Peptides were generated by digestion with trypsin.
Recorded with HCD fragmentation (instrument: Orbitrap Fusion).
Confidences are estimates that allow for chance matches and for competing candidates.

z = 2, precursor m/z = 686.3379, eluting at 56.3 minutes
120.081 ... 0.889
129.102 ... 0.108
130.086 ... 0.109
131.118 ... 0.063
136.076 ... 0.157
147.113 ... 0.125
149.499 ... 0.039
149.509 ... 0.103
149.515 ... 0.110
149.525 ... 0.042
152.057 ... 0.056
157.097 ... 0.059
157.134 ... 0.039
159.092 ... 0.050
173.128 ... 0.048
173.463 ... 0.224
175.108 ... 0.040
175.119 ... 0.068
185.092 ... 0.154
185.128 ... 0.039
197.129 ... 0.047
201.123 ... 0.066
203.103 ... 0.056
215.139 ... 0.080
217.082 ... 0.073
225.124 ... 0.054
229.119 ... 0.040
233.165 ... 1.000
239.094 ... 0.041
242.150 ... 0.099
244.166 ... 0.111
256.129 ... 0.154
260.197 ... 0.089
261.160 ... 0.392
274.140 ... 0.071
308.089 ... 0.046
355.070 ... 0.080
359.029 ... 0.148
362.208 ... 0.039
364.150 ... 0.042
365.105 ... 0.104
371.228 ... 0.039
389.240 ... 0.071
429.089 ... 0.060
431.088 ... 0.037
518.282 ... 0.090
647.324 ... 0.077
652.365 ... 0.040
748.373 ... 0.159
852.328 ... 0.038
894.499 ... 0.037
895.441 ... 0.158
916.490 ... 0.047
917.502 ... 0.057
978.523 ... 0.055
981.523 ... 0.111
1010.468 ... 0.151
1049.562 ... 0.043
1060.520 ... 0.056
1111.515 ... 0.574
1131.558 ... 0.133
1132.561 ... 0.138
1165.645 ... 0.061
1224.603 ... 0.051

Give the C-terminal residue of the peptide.
K, that is, lysine.

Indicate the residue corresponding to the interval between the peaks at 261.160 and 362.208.
That is a gap of 101.048, so it matches threonine (T) (residue mass 101.048).

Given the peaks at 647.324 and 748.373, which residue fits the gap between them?
Between the peaks lies a gap of 101.049, matching threonine (T), for which the residue mass is 101.048.

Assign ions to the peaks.
147.113  y1
260.197  y2
389.240  y3
518.282  y4
647.324  y5
748.373  y6
895.441  y7
1010.468  y8
1111.515  y9
1224.603  y10
261.160  b2
362.208  b3
129.102  y1-H2O
130.086  y1-NH3
371.228  y3-H2O
233.165  a2
197.129  int. LT-H2O
215.139  int. LT
217.082  int. TD
364.150  int. TDF
120.081  Imm-F

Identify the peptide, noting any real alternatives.
FLTDFTEEELK
Estimated confidence: secure, 99%
Other possibilities: -